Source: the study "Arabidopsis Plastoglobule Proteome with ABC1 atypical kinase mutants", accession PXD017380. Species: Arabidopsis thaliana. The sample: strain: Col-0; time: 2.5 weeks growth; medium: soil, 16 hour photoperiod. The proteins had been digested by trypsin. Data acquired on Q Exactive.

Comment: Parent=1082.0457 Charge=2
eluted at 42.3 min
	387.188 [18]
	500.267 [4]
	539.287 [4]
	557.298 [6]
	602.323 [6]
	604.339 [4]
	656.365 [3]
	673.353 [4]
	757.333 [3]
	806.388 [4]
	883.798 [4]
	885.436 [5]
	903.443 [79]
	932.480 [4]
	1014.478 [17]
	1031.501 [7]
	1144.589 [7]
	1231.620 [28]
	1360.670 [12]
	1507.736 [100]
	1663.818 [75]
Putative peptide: TGEVIGVFESLQPSDTDLGAK, probability 99%
Molecular formula: C94H151N23O35 | Calculated monoisotopic mass: 2162.0743 Da | Mass error: +1.2 ppm | Bonds covered: 11 of 20 | Measured neutral mass: 2162.077 Da | Cleavage: one end was not made by the enzyme | Order not shown by the fragments: T1-V4, S14-D15, T16-K21
Ion assignments: y14 at 1507.736, y9 at 903.443, y16 at 1663.818, y12 at 1231.620, b4 at 387.188, y10-NH3 at 1014.478, y13 at 1360.670, y11 at 1144.589, y10 at 1031.501, b6 at 557.298, y9-H2O at 885.436, y8 at 806.388, b5 at 500.267, b6-H2O at 539.287, y6 at 604.339, b9 at 932.480, b7 at 656.365